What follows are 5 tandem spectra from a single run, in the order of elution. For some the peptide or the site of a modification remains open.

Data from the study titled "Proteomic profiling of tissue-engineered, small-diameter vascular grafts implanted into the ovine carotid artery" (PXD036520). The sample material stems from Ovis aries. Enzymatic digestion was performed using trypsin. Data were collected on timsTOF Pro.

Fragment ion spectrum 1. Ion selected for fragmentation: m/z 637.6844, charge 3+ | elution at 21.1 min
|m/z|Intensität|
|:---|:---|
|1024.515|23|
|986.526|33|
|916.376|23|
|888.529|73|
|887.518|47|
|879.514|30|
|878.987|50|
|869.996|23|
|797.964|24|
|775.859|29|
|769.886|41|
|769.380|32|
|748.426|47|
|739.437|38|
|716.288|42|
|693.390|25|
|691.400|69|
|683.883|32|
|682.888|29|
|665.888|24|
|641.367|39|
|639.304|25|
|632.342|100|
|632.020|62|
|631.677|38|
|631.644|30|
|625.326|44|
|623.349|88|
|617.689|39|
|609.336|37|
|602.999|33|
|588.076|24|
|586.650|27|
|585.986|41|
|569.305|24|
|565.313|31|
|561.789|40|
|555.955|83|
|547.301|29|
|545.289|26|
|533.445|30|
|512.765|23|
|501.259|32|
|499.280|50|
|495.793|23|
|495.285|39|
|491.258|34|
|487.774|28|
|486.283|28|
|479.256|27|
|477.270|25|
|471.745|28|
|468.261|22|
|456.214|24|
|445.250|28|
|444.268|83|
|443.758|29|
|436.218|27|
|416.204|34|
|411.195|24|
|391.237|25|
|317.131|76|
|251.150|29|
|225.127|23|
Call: unassigned

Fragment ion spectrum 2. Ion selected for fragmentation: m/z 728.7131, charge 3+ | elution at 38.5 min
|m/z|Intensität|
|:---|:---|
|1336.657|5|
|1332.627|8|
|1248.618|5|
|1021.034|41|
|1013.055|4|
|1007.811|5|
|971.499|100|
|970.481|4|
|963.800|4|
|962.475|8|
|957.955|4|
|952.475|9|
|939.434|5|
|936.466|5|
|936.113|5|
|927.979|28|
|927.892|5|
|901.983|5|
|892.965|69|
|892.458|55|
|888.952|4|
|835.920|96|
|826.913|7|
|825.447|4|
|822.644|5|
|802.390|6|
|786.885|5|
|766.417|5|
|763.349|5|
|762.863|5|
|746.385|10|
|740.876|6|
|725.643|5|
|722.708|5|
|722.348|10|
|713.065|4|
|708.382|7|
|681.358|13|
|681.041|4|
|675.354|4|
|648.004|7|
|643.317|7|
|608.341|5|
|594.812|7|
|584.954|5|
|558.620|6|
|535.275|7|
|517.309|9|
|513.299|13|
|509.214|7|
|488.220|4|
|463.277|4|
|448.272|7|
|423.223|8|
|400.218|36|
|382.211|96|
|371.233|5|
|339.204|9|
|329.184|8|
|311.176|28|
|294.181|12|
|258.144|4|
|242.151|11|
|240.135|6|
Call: no confident match

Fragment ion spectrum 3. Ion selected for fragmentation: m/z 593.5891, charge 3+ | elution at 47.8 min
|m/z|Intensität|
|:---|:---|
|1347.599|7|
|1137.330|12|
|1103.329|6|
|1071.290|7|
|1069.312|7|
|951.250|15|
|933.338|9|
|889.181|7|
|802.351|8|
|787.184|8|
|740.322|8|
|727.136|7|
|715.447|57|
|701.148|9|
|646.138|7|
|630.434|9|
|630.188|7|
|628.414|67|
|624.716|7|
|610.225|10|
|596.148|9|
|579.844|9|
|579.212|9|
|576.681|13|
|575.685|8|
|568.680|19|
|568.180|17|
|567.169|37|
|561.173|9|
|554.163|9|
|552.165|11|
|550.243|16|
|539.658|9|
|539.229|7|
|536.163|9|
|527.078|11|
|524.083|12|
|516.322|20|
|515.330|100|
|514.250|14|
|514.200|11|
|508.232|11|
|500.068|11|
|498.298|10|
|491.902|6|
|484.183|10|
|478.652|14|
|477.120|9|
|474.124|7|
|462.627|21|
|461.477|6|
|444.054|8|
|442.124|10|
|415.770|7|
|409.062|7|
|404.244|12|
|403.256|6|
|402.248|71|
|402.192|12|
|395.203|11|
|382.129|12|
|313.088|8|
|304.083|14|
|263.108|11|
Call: no reliable match

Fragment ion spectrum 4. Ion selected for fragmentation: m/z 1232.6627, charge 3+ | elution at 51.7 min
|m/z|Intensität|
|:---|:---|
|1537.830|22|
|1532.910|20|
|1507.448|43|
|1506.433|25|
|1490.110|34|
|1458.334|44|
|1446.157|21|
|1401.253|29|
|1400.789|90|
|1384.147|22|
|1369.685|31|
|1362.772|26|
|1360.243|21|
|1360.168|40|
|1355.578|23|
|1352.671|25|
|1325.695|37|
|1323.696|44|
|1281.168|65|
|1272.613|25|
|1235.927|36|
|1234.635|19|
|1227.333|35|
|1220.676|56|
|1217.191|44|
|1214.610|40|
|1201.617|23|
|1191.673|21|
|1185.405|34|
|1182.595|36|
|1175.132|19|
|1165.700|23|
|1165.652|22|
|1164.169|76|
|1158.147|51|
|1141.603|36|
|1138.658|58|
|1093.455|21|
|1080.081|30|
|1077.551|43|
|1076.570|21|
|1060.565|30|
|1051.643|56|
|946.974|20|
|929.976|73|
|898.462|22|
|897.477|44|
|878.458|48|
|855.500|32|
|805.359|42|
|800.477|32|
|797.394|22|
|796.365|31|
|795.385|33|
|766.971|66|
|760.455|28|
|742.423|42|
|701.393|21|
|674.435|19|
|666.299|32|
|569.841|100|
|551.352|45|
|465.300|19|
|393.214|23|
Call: unidentified

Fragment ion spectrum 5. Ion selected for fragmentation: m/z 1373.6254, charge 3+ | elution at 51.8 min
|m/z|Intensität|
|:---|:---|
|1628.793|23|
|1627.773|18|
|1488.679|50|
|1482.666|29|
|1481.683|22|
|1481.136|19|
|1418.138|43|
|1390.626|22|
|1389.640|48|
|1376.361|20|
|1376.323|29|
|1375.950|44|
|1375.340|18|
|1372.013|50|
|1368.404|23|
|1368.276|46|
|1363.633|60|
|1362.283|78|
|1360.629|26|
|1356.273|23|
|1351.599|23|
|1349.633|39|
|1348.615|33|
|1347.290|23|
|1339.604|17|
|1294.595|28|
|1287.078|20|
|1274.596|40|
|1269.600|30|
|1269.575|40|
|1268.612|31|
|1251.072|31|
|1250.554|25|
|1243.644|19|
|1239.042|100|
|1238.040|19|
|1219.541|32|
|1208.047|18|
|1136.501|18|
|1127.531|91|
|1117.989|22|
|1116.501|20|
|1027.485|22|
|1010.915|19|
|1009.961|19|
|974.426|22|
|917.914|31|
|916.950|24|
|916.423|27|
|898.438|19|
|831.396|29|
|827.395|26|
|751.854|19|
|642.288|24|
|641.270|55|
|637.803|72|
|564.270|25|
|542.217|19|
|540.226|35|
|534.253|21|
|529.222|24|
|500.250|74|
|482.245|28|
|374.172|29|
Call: no confident match